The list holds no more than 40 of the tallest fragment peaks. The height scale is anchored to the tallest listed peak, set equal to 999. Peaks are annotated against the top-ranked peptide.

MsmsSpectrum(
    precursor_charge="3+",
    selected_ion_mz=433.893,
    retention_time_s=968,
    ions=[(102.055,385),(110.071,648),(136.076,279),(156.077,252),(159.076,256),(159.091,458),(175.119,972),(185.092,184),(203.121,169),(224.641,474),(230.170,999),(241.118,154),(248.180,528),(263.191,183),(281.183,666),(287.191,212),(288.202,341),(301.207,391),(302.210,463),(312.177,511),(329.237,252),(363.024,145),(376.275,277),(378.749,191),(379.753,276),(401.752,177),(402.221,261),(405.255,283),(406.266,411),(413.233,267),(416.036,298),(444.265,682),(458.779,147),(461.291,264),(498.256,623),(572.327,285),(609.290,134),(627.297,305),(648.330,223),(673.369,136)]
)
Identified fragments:
ion	m/z
y1	175.12
y2	312.18
y3	498.26
y4	627.30
b1	329.24
b2	444.27
b3	572.33
b4	673.37
y3-NH3(2+)	241.12
y4-H2O	609.29
imm E	102.06
imm H	110.07
imm W	159.09
whole tag	230.17
Hits:
* [+229.1629]-VDQTEWHR (0.99)
Modified residues: a TMT 6/10/11-plex tag on the N-terminus
Elemental formula: C54[13C]4H87N16[15N]O17
Calculated mass: 1298.6570 Da
Intensity explained: 46%
Bond coverage: 7 of 7
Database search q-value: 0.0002
Protein: Single-stranded DNA-binding protein (DQK91_13305, A0A6P1ZJ08)
Residues: 48-55
Residues whose order the peaks leave open: none

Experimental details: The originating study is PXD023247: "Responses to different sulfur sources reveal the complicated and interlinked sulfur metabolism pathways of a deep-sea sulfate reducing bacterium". The sample was obtained from Oceanidesulfovibrio marinus. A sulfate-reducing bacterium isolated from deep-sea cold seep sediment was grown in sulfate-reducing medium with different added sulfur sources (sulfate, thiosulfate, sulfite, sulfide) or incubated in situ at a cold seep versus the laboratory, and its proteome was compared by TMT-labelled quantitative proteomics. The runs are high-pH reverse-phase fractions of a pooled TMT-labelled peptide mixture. The sample: run type: fraction series; strain: CS1; material: cells. Digest: trypsin. The spectra come from Q Exactive Plus, and fragmentation was by HCD.